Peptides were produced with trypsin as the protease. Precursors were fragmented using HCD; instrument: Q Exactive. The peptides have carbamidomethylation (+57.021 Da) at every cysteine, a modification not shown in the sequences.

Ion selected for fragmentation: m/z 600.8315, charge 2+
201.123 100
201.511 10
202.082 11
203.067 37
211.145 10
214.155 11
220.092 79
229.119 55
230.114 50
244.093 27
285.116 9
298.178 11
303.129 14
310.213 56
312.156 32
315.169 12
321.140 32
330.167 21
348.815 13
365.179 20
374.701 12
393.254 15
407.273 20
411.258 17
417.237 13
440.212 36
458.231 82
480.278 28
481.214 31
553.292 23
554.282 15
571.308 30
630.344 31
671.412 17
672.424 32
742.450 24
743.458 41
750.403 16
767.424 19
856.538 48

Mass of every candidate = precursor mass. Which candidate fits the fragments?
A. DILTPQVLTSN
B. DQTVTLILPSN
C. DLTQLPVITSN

Final answer: C, DLTQLPVITSN.

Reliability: 99%
Assignments:
  201.123 a2
  202.082 y2-18
  203.067 y2-17
  211.145 int. LP
  220.092 y2
  229.119 b2
  230.114 int. TQ
  303.129 y3-18
  310.213 int. LPV
  312.156 b3-18
  321.140 y3
  330.167 b3
  411.258 int. PVIT
  440.212 b4-18
  458.231 b4
  553.292 b5-18
  554.282 b5-17
  571.308 b5
  630.344 y6
  750.403 b7-17
  767.424 b7